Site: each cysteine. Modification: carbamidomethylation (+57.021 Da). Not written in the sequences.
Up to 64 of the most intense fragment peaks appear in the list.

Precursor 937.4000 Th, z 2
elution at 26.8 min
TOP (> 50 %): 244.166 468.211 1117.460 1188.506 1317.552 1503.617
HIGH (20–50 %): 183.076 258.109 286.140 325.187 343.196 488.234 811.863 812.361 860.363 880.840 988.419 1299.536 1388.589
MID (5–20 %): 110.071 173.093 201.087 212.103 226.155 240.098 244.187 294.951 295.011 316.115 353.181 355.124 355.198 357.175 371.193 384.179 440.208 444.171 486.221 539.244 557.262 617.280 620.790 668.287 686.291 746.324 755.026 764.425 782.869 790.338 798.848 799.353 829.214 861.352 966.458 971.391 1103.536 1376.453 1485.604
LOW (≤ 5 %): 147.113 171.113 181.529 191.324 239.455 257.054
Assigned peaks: 147.113 = y1, 171.113 = internal GL, 173.093 = a2, 183.076 = b2-H2O, 201.087 = b2, 226.155 = y2-H2O, 240.098 = b3-H2O, 244.166 = y2, 258.109 = b3, 286.140 = internal GLD, 316.115 = internal DAE, 343.196 = a4, 353.181 = b4-H2O, 355.198 = y3-H2O, 357.175 = internal AGLD, 371.193 = b4, 468.211 = b5-H2O, 486.221 = b5, 488.234 = y4, 539.244 = b6-H2O, 557.262 = b6, 617.280 = y5, 668.287 = b7-H2O, 686.291 = b7, 746.324 = y6, 860.363 = y7, 971.391 = y8-NH3, 988.419 = y8, 1117.460 = y9, 1188.506 = y10, 1299.536 = y11-H2O, 1317.552 = y11, 1388.589 = y12, 1485.604 = y13-H2O, 1503.617 = y13
Candidate sequences:
1. EAGLDAEAEQNEEDEPK: confident, 99%
Modified residues: none; Theoretical neutral mass: 1872.7861 Da; Mass error: -0.4 ppm; Source protein: G protein-activated inward rectifier potassium channel 4 (KCNJ5, P48544); Organism: Homo sapiens; Measured neutral mass: 1872.785 Da; Order not shown by the fragments: E1-A2, D14-E15

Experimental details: The sample was prepared from Homo sapiens. How were the ions fragmented? By HCD.